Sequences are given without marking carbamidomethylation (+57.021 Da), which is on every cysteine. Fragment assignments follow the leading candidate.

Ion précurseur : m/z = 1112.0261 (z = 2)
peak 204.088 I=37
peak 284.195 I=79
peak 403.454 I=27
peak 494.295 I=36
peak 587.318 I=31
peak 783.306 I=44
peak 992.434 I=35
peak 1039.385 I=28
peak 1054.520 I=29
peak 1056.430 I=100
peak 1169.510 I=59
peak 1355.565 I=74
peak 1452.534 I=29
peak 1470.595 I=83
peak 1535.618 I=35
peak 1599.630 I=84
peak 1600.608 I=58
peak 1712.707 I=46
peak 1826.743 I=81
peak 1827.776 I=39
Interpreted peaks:
783.306,y_6
1056.430,y_8 +CL
1169.510,y_9 +I
1355.565,y_11 +GE
1470.595,y_12 +D
1599.630,y_13 +E
1712.707,y_14 +L
1826.743,y_15 +N
284.195,b_3 +GLI
1054.520,b_10
1039.385,y_8-NH3
494.295,b_5-NH3
Match: GLIINLEDGEICLNSM[Oxidation]QCK, probability 99%
Modified residues: oxidation on M16
Theoretical neutral mass: 2222.0381 Da
Mass error: -0.2 ppm
Matched intensity: 72%
Bonds covered: 9 of 18

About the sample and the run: Fecal pellets bead-beaten in SDT buffer, FASP with trypsin digestion; 600 ng peptides on 75 cm C18 EASY-Spray column, 140-min gradient, Q Exactive HF data-dependent acquisition; spectral counting. The sample: strain: C57BL/6J; material: feces; treatment: 20% casein protein diet. The proteins underwent trypsin digestion. Peptides were fragmented with HCD and the spectra were recorded on Q Exactive HF.